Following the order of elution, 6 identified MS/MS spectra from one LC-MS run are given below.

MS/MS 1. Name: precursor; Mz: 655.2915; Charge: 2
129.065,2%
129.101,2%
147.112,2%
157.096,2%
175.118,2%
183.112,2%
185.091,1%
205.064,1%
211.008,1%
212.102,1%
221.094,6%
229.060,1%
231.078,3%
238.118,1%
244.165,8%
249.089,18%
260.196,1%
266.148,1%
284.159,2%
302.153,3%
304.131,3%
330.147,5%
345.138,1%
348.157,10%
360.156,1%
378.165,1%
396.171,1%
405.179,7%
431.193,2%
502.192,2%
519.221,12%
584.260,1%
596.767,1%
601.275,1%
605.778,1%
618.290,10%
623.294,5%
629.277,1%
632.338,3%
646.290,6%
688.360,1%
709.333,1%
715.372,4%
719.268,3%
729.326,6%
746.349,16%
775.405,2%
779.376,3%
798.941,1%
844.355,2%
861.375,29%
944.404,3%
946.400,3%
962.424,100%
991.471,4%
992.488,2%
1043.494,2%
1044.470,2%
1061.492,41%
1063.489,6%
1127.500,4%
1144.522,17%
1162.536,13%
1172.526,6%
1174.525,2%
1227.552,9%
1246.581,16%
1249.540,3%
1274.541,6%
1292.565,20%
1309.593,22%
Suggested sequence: M[+15.9949]TVTDQVNC[+58.0055]PK - fairly high
Organism: Homo sapiens; Measured neutral mass: 1308.568 Da
Fragment matches: y(1)-H2O+ at 129.101 | y(1)+ at 147.112 | b(2)-CH4SO+ at 185.091 | a(2)+ at 221.094 | b(2)-H2O+ at 231.078 | y(2)+ at 244.165 | b(2)+ at 249.089 | b(3)-CH4SO+ at 284.159 | b(3)-H2O+ at 330.147 | TDQ internal at 345.138 | b(3)+ at 348.157 | y(3)+ at 405.179 | y(7)++ at 431.193 | y(4)-NH3+ at 502.192 | y(4)+ at 519.221 | y(5)+ at 618.290 | p-CH4SO++ at 623.294 | p-H2O++ at 646.290 | y(6)-NH3+ at 729.326 | y(6)+ at 746.349 | y(7)-NH3+ at 844.355 | y(7)+ at 861.375 | y(8)-H2O+ at 944.404 | y(8)+ at 962.424 | y(9)-NH3+ at 1044.470 | y(9)+ at 1061.492 | y(10)-H2O+ at 1144.522 | y(10)+ at 1162.536

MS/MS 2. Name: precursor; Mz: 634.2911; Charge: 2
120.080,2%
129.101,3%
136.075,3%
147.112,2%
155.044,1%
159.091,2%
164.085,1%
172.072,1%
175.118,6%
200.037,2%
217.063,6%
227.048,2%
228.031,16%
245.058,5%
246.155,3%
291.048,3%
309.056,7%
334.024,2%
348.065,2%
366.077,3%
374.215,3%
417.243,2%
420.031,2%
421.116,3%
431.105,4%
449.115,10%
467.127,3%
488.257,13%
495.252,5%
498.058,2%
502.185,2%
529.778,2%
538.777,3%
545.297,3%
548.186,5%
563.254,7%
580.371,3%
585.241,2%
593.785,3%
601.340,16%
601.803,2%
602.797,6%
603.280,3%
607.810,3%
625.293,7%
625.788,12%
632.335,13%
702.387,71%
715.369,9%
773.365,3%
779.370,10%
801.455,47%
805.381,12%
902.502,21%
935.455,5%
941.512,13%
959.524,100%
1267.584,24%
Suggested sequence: C[+58.0055]M[+15.9949]GTVTLNQAR - fairly high
Organism: Homo sapiens; Measured neutral mass: 1266.568 Da
Fragment matches: y(1)+ at 175.118 | b(2)-CH4SO+ at 245.058 | y(2)+ at 246.155 | b(2)-H2O+ at 291.048 | b(2)+ at 309.056 | b(3)-H2O+ at 348.065 | b(3)+ at 366.077 | y(3)+ at 374.215 | b(4)-H2O+ at 449.115 | b(4)+ at 467.127 | y(4)+ at 488.257 | b(5)-H2O+ at 548.186 | y(5)+ at 601.340 | y(6)+ at 702.387 | y(7)+ at 801.455 | y(8)+ at 902.502 | y(9)-H2O+ at 941.512 | y(9)+ at 959.524

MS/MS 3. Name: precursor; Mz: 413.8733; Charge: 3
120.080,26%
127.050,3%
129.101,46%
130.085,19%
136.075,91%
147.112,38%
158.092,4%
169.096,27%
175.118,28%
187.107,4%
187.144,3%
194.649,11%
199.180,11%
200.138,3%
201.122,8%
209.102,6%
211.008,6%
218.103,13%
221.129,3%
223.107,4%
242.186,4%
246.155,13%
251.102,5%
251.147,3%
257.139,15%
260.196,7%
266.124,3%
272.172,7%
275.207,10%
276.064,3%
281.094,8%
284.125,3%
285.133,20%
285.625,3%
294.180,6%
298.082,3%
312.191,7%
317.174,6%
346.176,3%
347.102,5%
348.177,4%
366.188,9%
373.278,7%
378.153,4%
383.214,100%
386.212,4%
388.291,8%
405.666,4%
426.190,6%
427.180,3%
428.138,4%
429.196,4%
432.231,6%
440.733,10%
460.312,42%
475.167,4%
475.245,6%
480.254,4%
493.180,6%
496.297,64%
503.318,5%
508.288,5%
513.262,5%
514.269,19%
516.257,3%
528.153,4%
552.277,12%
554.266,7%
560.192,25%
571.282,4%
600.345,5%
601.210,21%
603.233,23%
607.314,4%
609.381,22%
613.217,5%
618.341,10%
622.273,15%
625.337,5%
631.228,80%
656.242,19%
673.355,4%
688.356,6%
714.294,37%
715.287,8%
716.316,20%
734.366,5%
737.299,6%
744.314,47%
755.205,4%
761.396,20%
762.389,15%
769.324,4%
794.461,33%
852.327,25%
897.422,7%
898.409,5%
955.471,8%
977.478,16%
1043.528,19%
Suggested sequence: HFC[+58.0055]GGALIHAR - fairly high
Organism: Homo sapiens; Measured neutral mass: 1238.598 Da
Fragment matches: F immonium at 120.080 | y(1)-NH3+ at 158.092 | y(1)+ at 175.118 | y(2)+ at 246.155 | a(2)+ at 257.139 | C[+58.0055]GG internal at 276.064 | b(2)+ at 285.133 | C[+58.0055]GGA internal at 347.102 | y(3)-NH3+ at 366.188 | y(3)+ at 383.214 | b(3)-H2O+ at 428.138 | b(8)++ at 429.196 | y(4)+ at 496.297 | b(5)+ at 560.192 | a(6)+ at 603.233 | y(5)+ at 609.381 | b(6)-H2O+ at 613.217 | b(6)+ at 631.228 | a(7)+ at 716.316 | b(7)+ at 744.314 | y(8)+ at 794.461 | y(9)+ at 955.471

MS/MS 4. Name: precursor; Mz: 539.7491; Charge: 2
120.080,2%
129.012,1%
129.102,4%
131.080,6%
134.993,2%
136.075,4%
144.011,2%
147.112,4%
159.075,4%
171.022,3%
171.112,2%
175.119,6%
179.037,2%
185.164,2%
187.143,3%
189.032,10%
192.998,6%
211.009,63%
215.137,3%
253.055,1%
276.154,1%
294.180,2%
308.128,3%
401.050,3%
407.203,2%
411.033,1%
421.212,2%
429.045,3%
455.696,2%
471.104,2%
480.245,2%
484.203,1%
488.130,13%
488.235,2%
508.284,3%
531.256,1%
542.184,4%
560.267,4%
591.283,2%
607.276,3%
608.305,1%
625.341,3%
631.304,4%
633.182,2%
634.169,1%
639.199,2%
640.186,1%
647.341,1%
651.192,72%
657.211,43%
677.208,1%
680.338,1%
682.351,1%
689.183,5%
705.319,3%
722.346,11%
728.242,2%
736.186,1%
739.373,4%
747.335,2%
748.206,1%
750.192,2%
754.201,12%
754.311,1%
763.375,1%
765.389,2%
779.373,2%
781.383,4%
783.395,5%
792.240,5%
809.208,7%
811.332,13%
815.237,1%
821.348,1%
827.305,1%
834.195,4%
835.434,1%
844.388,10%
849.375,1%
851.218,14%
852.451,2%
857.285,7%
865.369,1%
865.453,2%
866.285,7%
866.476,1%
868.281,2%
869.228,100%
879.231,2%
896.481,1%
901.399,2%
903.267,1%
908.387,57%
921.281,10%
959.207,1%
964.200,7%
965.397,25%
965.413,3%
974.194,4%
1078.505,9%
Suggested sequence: LGPGM[+15.9949]ADIC[+58.0055]K - fairly high
Organism: Homo sapiens; Measured neutral mass: 1077.484 Da
Fragment matches: y(1)-H2O+ at 129.102 | y(1)+ at 147.112 | b(2)+ at 171.112 | y(2)+ at 308.128 | y(3)+ at 421.212 | y(5)+ at 607.276 | y(7)-CH4SO+ at 747.335 | y(6)+ at 754.311 | y(7)+ at 811.332 | y(8)-CH4SO+ at 844.388 | y(8)+ at 908.387 | y(9)+ at 965.413

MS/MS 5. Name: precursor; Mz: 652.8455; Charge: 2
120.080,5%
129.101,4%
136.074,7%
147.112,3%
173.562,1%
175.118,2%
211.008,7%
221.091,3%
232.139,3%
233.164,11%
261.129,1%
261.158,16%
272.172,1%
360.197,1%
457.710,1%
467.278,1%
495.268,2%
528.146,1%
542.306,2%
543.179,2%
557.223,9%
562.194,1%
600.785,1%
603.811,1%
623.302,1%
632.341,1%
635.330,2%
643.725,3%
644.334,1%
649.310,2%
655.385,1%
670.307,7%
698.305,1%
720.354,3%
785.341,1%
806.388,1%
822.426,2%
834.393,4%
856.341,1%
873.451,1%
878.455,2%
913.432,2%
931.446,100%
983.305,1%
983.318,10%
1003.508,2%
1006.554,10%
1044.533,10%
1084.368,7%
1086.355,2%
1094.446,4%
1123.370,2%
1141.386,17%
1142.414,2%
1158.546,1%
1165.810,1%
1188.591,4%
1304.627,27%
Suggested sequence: FLIPNASQAESK - fairly high
Bonds covered: 6 of 11; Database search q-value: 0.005; Organism: Homo sapiens; Measured neutral mass: 1303.676 Da; Order taken from the database: F1-L2, S7-S11
Fragment matches: F immonium at 120.080 | y(1)-H2O+ at 129.101 | y(1)+ at 147.112 | a(2)+ at 233.164 | b(2)+ at 261.158 | y(9)-NH3++ at 457.710 | p-NH3++ at 644.334 | y(6)+ at 649.310 | y(7)+ at 720.354 | y(8)+ at 834.393 | y(9)-H2O+ at 913.432 | y(9)+ at 931.446 | y(10)+ at 1044.533

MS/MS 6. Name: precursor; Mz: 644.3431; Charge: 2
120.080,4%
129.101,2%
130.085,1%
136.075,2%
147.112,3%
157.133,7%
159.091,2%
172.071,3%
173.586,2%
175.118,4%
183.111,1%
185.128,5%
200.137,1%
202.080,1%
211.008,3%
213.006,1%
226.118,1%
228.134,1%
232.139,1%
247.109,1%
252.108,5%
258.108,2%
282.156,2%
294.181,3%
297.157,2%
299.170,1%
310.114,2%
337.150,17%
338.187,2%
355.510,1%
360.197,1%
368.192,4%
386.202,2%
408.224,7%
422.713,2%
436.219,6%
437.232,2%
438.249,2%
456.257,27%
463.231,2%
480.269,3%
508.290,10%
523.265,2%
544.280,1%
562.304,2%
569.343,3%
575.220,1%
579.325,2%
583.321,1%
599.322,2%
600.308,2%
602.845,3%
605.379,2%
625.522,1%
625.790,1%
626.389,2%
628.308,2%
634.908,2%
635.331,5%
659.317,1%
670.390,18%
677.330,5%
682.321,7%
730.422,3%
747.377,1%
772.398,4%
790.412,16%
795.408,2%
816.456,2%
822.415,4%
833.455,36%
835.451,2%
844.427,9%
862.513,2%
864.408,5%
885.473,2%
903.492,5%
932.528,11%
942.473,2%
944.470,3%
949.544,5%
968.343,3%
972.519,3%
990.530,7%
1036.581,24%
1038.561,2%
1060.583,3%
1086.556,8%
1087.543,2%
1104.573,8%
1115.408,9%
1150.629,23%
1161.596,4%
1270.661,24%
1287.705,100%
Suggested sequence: EPQVYTLPPSR selected as M+1 - fairly high
Bonds covered: 8 of 10; Measured neutral mass: 1286.672 Da (M+1 peak); Order taken from the database: P8-S10
Fragment matches: Y immonium at 136.075 | y(1)+ at 175.118 | b(3)-H2O+ at 337.150 | y(7)-H2O++ at 408.224 | b(4)-H2O+ at 436.219 | y(4)-H2O+ at 438.249 | y(4)+ at 456.257 | y(5)+ at 569.343 | y(10)++ at 579.325 | p-NH3++ at 635.331 | y(6)+ at 670.390 | y(7)+ at 833.455 | y(8)+ at 932.528 | y(9)+ at 1060.583

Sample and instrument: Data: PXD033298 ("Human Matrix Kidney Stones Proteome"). Biological source: Homo sapiens. Sample details: material: kidney matrix stone; clinical group: nephrolithiasis; extract: guanidine HCl/EDTA protein extract, tryptic digest. The digesting enzyme was trypsin. MS used: Orbitrap Fusion.